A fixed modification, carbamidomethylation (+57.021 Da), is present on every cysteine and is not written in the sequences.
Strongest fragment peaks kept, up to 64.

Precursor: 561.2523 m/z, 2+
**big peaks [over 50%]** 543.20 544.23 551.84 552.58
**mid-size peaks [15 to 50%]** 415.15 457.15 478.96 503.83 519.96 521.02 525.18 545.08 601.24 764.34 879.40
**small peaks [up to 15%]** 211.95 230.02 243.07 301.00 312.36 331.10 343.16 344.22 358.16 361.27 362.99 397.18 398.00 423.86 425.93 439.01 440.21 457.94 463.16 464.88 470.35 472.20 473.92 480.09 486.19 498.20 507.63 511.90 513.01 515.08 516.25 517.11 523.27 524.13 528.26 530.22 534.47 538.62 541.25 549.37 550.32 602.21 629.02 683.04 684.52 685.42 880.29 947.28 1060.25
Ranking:
* GGGADYGSGGPAR | near certain, 99%
PTMs: none
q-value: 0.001
Stretches of unproven order: G1-A4, P11-A12
Fragment annotation:
| m/z | ion |
|---|---|
| 551.84 | parent-H2O++ |
| 544.23 | y6 |
| 601.24 | y7 |
| 521.02 | b6 |
| 457.15 | y5 |
| 764.34 | y8 |
| 879.40 | y9 |
| 545.08 | y6 iso1 |
| 343.16 | y3 |
| 358.16 | b5 |
| 947.28 | b12 |
| 602.21 | y7 iso1 |
| 301.00 | y7++ |
| 880.29 | y9 iso1 |
| 243.07 | b4 |

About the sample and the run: Protein digestion was performed with trypsin. The technique used to fragment the peptides was CID. Fragment masses are of low resolution, good to about 0.5 m/z.